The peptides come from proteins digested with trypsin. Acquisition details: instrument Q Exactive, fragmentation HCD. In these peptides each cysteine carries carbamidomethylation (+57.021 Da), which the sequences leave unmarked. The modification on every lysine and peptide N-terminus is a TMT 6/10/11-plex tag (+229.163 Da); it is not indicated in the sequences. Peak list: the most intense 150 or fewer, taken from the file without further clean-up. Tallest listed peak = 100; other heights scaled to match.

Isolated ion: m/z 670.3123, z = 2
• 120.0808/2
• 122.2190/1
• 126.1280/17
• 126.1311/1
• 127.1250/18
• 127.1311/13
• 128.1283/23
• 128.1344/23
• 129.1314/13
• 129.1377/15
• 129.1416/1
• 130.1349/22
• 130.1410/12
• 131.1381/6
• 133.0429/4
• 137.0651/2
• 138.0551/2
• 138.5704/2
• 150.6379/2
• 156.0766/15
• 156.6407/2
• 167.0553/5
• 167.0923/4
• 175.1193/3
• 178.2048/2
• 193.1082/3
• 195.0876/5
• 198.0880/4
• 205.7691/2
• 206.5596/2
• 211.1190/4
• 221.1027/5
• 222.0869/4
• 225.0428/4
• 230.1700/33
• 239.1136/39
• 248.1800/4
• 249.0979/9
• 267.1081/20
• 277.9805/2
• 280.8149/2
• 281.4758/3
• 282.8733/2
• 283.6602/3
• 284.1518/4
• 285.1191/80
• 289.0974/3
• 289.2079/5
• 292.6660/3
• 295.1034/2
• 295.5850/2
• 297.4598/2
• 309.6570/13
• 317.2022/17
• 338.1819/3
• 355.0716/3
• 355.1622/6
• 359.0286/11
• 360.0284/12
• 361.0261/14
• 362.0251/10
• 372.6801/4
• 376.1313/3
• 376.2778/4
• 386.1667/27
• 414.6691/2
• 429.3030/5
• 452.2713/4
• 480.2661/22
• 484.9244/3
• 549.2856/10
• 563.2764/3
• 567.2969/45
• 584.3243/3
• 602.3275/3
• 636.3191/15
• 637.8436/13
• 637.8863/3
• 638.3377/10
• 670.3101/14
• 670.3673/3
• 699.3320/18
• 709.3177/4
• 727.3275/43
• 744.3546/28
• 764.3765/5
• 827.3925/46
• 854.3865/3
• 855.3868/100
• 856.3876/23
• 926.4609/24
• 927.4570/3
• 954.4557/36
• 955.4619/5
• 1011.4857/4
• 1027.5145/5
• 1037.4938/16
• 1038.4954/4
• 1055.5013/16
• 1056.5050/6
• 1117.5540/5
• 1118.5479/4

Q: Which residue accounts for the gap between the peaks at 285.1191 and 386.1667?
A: Taking the difference yields 101.0476, in agreement with threonine (T), residue mass 101.0477.

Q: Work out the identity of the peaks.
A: 855.3868 (b5); 285.1191 (y2); 827.3925 (a5); 567.2969 (b3); 727.3275 (b4); 239.1136 (internal-TH); 954.4557 (b6); 230.1700 (intact tag); 386.1667 (y3); 926.4609 (a6); 128.1283 (tag reporter); 856.3876 (b5+i); 128.1344 (tag reporter); 480.2661 (b2); 130.1349 (tag reporter); 267.1081 (y2-H2O); 699.3320 (a4); 127.1250 (tag reporter); 126.1280 (tag reporter); 317.2022 (b1); 1055.5013 (b7); 1037.4938 (b7-H2O); 129.1377 (tag reporter); 670.3101 (precursor(2+)); 129.1314 (tag reporter); 127.1311 (tag reporter); 130.1410 (tag reporter); 549.2856 (b3-H2O); 131.1381 (tag reporter); 1056.5050 (b7+i); 221.1027 (internal-TH-H2O); 289.2079 (a1); 955.4619 (b6+i); 211.1190 (internal-TH-CO); 133.0429 (C(cam) immonium); 709.3177 (b4-H2O); 452.2713 (a2); 1038.4954 (b7-H2O+i); 289.0974 (internal-CQ); 927.4570 (a6+i); 338.1819 (internal-VTH); 376.1313 (internal-SCQ); 129.1416 (tag reporter); 126.1311 (tag reporter)

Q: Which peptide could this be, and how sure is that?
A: SYSCQVTHE, 0.99

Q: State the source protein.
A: Immunoglobulin lambda-1 light chain (P0DOX8), residues 194 to 202; number of other genes with the same peptide: 5.

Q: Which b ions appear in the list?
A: b1, b2, b3, b4, b5, b6 and b7.

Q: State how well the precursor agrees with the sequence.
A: The calculated value is m/z 670.3111, and the resulting error is +1.7 ppm.